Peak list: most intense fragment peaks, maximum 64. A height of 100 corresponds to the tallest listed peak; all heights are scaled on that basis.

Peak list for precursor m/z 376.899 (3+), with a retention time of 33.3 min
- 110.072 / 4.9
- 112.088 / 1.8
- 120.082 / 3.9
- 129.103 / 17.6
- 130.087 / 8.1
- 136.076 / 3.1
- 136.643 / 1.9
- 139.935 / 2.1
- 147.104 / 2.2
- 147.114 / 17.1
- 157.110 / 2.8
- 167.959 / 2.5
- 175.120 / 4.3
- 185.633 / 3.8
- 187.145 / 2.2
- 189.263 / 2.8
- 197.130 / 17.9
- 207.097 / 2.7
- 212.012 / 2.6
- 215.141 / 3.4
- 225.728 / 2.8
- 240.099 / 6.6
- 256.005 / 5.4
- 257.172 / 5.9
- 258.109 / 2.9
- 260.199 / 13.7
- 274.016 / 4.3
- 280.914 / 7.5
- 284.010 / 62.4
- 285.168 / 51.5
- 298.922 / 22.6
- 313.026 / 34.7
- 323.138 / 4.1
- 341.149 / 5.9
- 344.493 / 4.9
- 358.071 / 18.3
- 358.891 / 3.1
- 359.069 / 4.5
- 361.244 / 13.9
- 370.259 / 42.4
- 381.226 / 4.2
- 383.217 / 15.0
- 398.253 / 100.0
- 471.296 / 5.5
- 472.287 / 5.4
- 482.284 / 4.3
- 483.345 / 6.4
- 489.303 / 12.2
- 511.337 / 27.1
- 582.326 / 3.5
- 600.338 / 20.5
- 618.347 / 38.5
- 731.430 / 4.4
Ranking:
1. RQLLEQTLK (99%)
Chemical formula: C49H89N15O15; Matched intensity: 63%; Organism: Homo sapiens; Observed mass: 1127.675 Da; Order not fixed by the main ion series: R1-Q2
Ions assigned: 112.088 [immonium R-NH3], 129.103 [y(1)-H2O+], 130.087 [y(1)-NH3+], 147.114 [y(1)+], 187.145 [internal TL-CO], 197.130 [internal TL-H2O], 215.141 [internal TL], 240.099 [internal EQ-H2O], 257.172 [a(2)+], 258.109 [internal EQ], 260.199 [y(2)+], 285.168 [b(2)+], 361.244 [y(3)+], 370.259 [a(3)+], 381.226 [b(3)-NH3+], 398.253 [b(3)+], 471.296 [y(4)-H2O+], 483.345 [a(4)+], 489.303 [y(4)+], 511.337 [b(4)+], 600.338 [y(5)-H2O+], 618.347 [y(5)+], 731.430 [y(6)+]

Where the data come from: The sample analysed here came from Homo sapiens. Peptides were generated by digestion with trypsin. Note that fragmentation was by HCD.